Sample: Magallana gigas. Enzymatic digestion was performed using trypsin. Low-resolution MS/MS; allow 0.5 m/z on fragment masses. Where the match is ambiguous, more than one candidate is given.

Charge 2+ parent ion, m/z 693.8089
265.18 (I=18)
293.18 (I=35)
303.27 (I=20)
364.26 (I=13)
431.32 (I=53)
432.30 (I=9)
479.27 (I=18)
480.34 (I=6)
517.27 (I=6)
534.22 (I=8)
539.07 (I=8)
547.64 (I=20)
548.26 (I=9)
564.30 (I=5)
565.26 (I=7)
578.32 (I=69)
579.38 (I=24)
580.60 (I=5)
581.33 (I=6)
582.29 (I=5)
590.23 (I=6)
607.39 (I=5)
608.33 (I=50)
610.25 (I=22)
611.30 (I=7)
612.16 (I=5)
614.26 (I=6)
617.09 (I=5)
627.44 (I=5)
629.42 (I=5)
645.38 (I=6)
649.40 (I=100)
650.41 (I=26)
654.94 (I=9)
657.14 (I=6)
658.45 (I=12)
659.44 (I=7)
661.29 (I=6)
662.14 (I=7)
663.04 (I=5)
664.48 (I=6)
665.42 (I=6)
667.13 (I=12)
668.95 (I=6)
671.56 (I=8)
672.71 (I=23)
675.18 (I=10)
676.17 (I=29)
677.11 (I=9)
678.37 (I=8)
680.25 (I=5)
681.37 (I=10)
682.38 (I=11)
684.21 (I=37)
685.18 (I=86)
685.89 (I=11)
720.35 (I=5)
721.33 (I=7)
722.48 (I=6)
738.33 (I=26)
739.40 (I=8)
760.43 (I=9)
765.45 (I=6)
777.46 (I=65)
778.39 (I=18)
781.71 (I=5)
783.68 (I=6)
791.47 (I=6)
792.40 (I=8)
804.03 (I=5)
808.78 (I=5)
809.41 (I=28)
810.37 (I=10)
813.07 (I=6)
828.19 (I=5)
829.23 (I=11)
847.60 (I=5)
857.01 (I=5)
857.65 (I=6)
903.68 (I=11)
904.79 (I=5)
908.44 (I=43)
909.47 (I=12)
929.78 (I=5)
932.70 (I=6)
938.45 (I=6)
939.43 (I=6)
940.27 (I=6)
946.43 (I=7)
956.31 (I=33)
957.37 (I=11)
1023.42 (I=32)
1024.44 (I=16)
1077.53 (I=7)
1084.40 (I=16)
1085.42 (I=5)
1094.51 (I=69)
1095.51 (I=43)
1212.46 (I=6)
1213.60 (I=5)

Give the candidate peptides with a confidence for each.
{"YEADMQAFQQR": "secure, 99%"}

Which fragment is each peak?
649.40 is y5 | 685.18 is precursor-H2O 2+ | 578.32 is y4 | 1094.51 is y9 | 777.46 is y6 | 431.32 is y3 | 1095.51 is y9 13C | 908.44 is y7 | 293.18 is b2 | 956.31 is b8 | 1023.42 is y8 | 809.41 is b7 | 650.41 is y5 13C | 738.33 is b6 | 579.38 is y4 13C | 610.25 is b5 | 303.27 is y2 | 778.39 is y6 13C | 479.27 is b4 | 265.18 is a2 | 1084.40 is b9 | 1024.44 is y8 13C | 364.26 is b3 | 909.47 is y7 13C | 957.37 is b8 13C | 810.37 is b7 13C | 432.30 is y3 13C | 760.43 is y6-NH3 | 739.40 is b6 13C | 792.40 is b7-NH3 | 721.33 is b6-NH3 | 1077.53 is y9-NH3 | 611.30 is b5 13C | 1212.46 is b10 | 938.45 is b8-H2O | 480.34 is b4 13C | 1213.60 is b10 13C | 1085.42 is b9 13C | 720.35 is b6-H2O

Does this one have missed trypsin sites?
None.

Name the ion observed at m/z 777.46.
Peak m/z 777.46 -> y6: the last 6 residues (QAFQQR), charge 1+.